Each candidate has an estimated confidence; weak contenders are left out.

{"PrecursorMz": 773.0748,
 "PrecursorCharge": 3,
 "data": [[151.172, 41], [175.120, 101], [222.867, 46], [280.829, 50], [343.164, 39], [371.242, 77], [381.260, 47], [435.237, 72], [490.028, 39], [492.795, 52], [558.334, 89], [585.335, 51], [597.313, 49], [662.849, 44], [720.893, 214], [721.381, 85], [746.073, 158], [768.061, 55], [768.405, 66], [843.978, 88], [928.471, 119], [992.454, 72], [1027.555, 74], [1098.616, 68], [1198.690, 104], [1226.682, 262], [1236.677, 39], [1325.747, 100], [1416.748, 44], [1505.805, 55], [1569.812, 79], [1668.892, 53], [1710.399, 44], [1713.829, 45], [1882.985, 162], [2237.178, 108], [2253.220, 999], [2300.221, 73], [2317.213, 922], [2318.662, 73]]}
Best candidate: (tmt)-RLQQTQNQVDEVVDIM(ox)R
Probability: 0.99
Precursor error: -1.4 ppm; Intensity explained: 50%; Bond coverage: 9 of 16; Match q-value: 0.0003; Protein match: Vesicle-associated membrane protein 3 (Vamp3, P63024); Taxon: Mus musculus; Observed mass: 2316.203 Da; Residues the ladder does not order: R1-Q6, V13-D14, I15-M16
Interpreted peaks:
mz,ion
175.120,y1
343.164,int. QVD
371.242,y3-CH4SO
435.237,y3
492.795,b6++
585.335,y5-CH4SO
720.893,b10++
928.471,y8-CH4SO
1098.616,b7
1198.690,a8
1226.682,b8
1325.747,b9
1569.812,b11
1668.892,b12
1882.985,b14
2317.213,precursor

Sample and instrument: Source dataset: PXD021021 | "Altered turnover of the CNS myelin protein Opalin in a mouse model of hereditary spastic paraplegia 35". Sample origin: Mus musculus. Recorded for this sample: material: brain myelin; mixed conditions: wild type and FA2H knockout at 6, 13 and 17 months. The proteins had been digested by trypsin. Run on LTQ Orbitrap Velos. Note that fragments of known charge are reported as if singly charged.